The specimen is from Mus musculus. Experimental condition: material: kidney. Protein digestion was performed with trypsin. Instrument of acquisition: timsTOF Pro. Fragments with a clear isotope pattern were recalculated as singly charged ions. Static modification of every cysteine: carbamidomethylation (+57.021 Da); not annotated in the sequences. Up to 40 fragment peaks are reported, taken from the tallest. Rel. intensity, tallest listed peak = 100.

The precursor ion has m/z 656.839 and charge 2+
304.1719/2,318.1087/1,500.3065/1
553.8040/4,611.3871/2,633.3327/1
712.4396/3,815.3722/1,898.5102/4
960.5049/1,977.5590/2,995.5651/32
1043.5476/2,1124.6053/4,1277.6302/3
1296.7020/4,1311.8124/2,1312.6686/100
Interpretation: GMEPWTLK[hydroxyisobutyryl]HK, 85%; or none of these, 15%
Theoretical neutral mass: 1311.6645 Da | Intensity explained: 91% | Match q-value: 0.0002 | Source protein: Electron transfer flavoprotein-ubiquinone oxidoreductase, mitochondrial (Etfdh, Q921G7) | Protein's organism: Mus musculus | Residues the ladder does not order: G1-M2, K8-K10
Identified fragments: b3 at 318.1087; y8-H2O²⁺ at 553.8040; y4 at 611.3871; y5 at 712.4396; b7 at 815.3722; y6 at 898.5102; y7-H2O at 977.5590; y7 at 995.5651; y8 at 1124.6053; p at 1312.6686